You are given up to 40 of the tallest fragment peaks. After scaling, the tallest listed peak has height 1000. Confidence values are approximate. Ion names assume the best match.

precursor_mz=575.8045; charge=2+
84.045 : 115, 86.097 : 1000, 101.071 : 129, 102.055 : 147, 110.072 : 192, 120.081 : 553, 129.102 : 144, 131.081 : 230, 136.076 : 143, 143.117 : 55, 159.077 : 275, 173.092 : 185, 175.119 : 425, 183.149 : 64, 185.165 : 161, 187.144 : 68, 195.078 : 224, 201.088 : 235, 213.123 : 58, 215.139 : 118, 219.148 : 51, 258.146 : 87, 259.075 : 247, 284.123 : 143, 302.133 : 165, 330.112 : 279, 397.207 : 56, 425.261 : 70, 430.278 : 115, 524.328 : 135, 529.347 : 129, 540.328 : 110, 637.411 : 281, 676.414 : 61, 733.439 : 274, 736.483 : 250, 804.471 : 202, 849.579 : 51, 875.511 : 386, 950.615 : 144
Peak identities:
175.119  y1
430.278  y4
529.347  y5
676.414  y6
733.439  y7
804.471  y8
875.511  y9
259.075  b2-NH3
330.112  b3-NH3
101.071  a1
84.045  imm. Q-NH3
86.097  imm. L/I
120.081  imm. F
Proposed peptide: QM[Oxidation]AAGFVAALR 99%
Molecular formula: C50H83N15O14S | Precursor mass error: -1.8 ppm | Bonds covered: 7 of 10 | Measured neutral mass: 1149.594 Da | Order taken from the database: Q1-M2, A8-L10

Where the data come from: This one is from Microbacterium sp. Recorded for this sample: strain: HG3. Digestion protease: trypsin. What were the spectra measured on? Q Exactive HF.